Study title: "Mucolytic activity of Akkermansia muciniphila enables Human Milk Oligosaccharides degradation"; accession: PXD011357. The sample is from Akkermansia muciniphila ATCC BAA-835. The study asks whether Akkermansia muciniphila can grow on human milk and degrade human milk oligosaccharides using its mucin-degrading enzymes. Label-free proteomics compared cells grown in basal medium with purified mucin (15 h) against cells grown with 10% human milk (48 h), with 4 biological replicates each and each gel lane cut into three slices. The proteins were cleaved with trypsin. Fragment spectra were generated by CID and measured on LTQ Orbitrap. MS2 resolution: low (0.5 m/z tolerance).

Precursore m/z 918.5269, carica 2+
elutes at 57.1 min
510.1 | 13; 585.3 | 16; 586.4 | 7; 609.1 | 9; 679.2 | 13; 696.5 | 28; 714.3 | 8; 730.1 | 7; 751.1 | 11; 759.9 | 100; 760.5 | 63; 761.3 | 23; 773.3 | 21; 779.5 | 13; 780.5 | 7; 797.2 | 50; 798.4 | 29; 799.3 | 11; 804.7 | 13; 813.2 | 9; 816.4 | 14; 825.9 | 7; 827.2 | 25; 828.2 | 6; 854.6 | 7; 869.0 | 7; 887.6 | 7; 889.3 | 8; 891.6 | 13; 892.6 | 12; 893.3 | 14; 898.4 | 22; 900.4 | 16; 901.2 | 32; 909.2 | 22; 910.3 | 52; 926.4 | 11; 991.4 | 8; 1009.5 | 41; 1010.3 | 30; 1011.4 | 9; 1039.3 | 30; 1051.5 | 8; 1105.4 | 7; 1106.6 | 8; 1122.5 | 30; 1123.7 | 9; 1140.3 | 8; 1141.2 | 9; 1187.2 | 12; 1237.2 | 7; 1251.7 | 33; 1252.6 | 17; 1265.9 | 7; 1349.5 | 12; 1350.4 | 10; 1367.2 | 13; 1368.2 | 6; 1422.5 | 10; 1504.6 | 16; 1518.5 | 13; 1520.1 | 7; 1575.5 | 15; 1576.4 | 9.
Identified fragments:
* 797.2 = y8
* 910.3 = y9 +L
* 1009.5 = y10 +V
* 1122.5 = y11 +L
* 1251.7 = y12 +E
* 1518.5 = y15 +PAV
* 759.9 = y15++
* 816.4 = y16++ +I
* 585.3 = b6
* 714.3 = b7 +E
* 827.2 = b8 +L
* 926.4 = b9 +V
* 1039.3 = b10 +L
* 1140.3 = b11 +T
* 1504.6 = b14 +NLH
* 679.2 = y7-NH3
* 893.3 = y9-NH3
* 991.4 = y10-H2O
* 1105.4 = y11-NH3
* 1349.5 = b13-H2O
* 898.4 = a9
* 909.2 = p-H2O++
* 586.4 = b6 13C
* 828.2 = b8 13C
* 1252.6 = y12 13C
Interpretation: FGIPAVELVLTNLHAGGK [99%]
Modified residues: none | Theoretical neutral mass: 1835.0305 Da | Share of listed intensity explained: 52% | Protein's organism: Akkermansia muciniphila | Order taken from the database: F1-G2, P4-V6, N12-H14, A15-K18